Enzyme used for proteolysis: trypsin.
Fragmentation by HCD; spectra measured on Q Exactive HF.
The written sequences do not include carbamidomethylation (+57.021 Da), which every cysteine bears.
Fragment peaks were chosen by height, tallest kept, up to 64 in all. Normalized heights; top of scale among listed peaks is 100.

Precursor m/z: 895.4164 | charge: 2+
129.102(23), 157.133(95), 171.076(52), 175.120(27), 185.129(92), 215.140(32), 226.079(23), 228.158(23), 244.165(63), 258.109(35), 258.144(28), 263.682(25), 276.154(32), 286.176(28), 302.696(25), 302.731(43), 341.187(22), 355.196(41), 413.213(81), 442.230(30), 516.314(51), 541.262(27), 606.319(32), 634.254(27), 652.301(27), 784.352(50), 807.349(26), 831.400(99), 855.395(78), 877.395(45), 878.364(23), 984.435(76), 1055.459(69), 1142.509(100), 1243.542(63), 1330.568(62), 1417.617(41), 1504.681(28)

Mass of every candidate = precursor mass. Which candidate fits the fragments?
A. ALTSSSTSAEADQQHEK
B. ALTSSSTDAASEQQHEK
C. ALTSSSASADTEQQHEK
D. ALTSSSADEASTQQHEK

Answer: A
Match counts for b and y ions: 14 for A, 10 for B, 9 for C and 9 for D.

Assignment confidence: 99%
Annotated peaks: 276.154 = y2, 413.213 = y3, 541.262 = y4, 784.352 = y6, 855.395 = y7, 984.435 = y8, 1055.459 = y9, 1142.509 = y10, 1243.542 = y11, 1330.568 = y12, 1417.617 = y13, 1504.681 = y14, 185.129 = b2, 286.176 = b3, 129.102 = y1-H2O, 258.144 = y2-H2O, 652.301 = y5-NH3, 355.196 = b4-H2O, 442.230 = b5-H2O, 157.133 = a2, 215.140 = internal LT